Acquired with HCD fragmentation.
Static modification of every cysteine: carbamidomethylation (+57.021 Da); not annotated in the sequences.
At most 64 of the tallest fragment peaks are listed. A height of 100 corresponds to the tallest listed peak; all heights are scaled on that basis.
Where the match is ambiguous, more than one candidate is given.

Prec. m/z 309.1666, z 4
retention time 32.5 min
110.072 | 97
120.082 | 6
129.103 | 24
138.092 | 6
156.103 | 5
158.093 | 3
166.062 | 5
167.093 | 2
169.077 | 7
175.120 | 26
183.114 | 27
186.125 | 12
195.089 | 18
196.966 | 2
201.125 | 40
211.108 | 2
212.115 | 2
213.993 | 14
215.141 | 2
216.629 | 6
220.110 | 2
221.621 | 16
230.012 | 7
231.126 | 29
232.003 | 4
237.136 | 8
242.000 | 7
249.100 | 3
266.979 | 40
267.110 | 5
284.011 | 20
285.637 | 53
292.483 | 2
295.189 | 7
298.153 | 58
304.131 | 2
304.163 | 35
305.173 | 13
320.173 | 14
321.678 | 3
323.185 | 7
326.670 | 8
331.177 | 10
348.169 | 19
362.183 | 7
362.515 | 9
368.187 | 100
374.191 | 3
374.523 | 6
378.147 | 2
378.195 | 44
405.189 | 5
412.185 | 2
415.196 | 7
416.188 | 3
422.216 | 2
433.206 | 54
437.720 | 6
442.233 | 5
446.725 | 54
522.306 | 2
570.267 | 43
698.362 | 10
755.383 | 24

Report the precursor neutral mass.
Result 1232.637 Da; calc: (m/z − 1.00728) × 4.

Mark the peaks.
imm. H 110.072
y1-NH3 158.093
internal HG-CO 167.093
y1 175.120
internal GK 186.125
internal HG 195.089
a2 215.141
internal VH 237.136
internal HE-H2O 249.100
internal HE 267.110
y4^2 285.637
y7^3 298.153
y2 304.163
internal HGK 323.185
y8^3 331.177
y9^3 374.191
y6^2 378.195
y3-H2O 415.196
y3 433.206
y7-H2O^2 437.720
y7^2 446.725
y4 570.267
y5 698.362
y6 755.383

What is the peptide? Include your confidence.
IEVHGKHEER, high, 99%

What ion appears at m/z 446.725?
m/z 446.725 is assigned as y7^2, that is, the last 7 residues (HGKHEER), charge 2+.

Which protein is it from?
Alpha-crystallin B chain (CRYAB, P02511), residues 98 to 107.

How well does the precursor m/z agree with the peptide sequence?
The theoretical value, m/z 309.1638, yields a relative error of +9.0 ppm.